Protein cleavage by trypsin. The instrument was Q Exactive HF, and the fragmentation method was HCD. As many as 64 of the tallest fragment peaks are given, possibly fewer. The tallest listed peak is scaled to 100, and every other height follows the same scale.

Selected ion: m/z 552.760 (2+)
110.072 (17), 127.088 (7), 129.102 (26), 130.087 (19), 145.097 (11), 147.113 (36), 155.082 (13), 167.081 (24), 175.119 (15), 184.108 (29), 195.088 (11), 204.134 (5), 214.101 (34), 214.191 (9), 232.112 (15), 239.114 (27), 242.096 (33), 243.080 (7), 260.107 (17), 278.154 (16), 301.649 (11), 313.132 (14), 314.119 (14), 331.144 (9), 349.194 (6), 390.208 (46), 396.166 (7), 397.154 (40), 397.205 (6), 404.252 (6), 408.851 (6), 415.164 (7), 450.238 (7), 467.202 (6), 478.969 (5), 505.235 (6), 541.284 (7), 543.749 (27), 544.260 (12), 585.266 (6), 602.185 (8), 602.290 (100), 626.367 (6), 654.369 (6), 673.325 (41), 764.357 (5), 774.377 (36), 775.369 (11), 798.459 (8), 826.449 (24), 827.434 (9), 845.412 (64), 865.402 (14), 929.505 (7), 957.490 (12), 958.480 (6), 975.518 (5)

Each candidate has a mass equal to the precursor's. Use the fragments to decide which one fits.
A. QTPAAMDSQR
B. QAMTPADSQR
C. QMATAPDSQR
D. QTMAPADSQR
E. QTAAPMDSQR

The answer is C, QMATAPDSQR. b and y ions matched in the spectrum: 3 for A, 6 for B, 10 for C, 4 for D and 3 for E.

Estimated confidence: 0.99
Interpreted peaks: 175.119 y1, 390.208 y3, 505.235 y4, 602.290 y5, 301.649 y5^2, 673.325 y6, 774.377 y7, 845.412 y8, 260.107 b2, 331.144 b3, 585.266 y5-NH3, 242.096 b2-H2O, 243.080 b2-NH3, 313.132 b3-H2O, 314.119 b3-NH3, 415.164 b4-NH3, 232.112 a2, 543.749 precursor-H2O^2